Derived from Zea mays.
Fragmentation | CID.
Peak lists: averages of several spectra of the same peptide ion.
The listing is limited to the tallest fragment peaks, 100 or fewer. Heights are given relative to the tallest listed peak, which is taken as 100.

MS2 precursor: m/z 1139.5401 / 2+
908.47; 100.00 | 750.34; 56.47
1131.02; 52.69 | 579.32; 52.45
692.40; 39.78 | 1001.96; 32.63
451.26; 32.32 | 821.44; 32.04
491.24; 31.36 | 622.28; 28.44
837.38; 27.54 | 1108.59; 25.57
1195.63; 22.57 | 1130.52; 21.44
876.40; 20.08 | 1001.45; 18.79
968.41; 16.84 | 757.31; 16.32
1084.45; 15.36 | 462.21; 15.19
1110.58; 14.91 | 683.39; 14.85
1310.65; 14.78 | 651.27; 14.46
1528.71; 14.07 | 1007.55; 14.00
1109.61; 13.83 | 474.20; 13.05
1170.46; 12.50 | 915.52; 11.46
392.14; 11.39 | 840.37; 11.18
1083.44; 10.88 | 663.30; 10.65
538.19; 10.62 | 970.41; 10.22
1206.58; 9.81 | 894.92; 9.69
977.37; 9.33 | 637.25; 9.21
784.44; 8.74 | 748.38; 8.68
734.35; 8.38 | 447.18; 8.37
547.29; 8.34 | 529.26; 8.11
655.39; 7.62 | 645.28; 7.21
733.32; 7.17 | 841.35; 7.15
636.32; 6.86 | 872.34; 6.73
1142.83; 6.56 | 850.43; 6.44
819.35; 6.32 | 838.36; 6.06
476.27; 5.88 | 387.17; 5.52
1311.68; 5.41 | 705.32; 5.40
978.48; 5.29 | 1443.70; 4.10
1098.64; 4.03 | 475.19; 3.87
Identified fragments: 451.26 -> y3 | 579.32 -> y4 | 692.40 -> y5 | 821.44 -> y6 | 908.47 -> y7 | 1007.55 -> y8 | 1108.59 -> y9 | 1195.63 -> y10 | 1310.65 -> y11 | 1528.71 -> y13 | 1001.45 -> y17(2+) | 491.24 -> b4 | 622.28 -> b5 | 750.34 -> b6 | 837.38 -> b7 | 968.41 -> b8 | 1083.44 -> b9 | 1170.46 -> b10 | 733.32 -> b6-NH3 | 819.35 -> b7-H2O | 1130.52 -> p-H2O(2+) | 1131.02 -> p-NH3(2+) | 474.20 -> internal VDMQ | 475.19 -> internal VDMQ iso1 | 1001.96 -> y17(2+) iso1 | 1109.61 -> y9 iso1 | 1311.68 -> y11 iso1
Best match: YIVDMQSMDSTVSEIQYLR, probability 0.99
Molecular formula: C98H156N24O34S2
Calculated monoisotopic mass: 2277.0657 Da
Backbone bonds with an ion: 14 of 18
Order not fixed by the main ion series: Y1-I2, V3-D4, Y17-R19